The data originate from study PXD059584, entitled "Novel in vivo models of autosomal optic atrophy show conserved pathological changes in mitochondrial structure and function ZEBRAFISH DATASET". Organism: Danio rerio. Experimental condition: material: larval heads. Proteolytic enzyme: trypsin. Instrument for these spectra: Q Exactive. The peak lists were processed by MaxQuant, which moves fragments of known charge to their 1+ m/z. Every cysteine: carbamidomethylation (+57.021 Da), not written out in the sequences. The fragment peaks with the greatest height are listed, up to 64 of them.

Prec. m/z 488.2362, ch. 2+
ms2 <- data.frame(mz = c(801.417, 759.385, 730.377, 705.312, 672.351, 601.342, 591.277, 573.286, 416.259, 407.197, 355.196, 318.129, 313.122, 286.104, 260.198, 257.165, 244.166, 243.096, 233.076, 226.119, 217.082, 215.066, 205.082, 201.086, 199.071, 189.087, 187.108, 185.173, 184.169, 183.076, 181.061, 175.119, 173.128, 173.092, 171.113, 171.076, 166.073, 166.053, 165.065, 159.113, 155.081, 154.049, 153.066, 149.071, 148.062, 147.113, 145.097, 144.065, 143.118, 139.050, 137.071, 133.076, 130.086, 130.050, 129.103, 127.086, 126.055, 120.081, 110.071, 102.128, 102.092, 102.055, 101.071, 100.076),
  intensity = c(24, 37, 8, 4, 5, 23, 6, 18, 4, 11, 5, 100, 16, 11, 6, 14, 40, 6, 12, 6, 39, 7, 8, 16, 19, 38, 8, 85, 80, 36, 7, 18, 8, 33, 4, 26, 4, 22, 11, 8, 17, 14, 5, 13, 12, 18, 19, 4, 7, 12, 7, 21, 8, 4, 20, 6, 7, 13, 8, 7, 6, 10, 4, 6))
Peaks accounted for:
147.113,y1
244.166,y2
573.286,y5
672.351,y6
759.385,y7
217.082,b2
129.103,y1-H2O
130.086,y1-NH3
355.196,y3-H2O
199.071,b2-H2O
286.104,b3-H2O
189.087,a2
102.055,Imm-E
Match: SESVAEEPK
P(correct): 99%
Modified residues: none | Calculated monoisotopic mass: 974.4557 Da | Bonds covered: 5 of 8 | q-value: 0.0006 | Organism: Danio rerio | Neutral mass: 974.458 Da | Residues the ladder does not order: S1-E2, A5-E7